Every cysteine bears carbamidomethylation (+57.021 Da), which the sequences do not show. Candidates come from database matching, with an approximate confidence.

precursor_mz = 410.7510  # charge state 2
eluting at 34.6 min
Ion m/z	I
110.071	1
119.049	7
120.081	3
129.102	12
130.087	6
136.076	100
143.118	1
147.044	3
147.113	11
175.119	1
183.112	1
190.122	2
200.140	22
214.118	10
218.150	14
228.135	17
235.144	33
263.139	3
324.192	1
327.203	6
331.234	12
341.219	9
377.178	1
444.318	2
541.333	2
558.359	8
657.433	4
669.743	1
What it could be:
1) YVNILAK 99%
Mods: none
Monoisotopic mass: 819.4854 Da
Mass error: +2.4 ppm
Bonds covered: 6 of 6
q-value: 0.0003
From protein: Glycerol-3-phosphate dehydrogenase [NAD(P)+] (gpsA, S6A2N2)
Neutral mass: 819.487 Da
Residues whose order the peaks leave open: none
Ions assigned: 136.076 (imm(Y)), 235.144 (a2), 200.140 (y2-H2O), 228.135 (internal NI), 218.150 (y2), 129.102 (y1-H2O), 331.234 (y3), 147.113 (y1), 214.118 (internal VN), 341.219 (internal NIL), 558.359 (y5), 130.087 (y1-NH3), 327.203 (internal VNI), 657.433 (y6), 263.139 (b2), 444.318 (y4), 541.333 (y5-NH3), 377.178 (b3)

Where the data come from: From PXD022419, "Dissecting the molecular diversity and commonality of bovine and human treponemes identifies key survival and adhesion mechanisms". Proteolysis was carried out with trypsin. Source instrument: Q Exactive.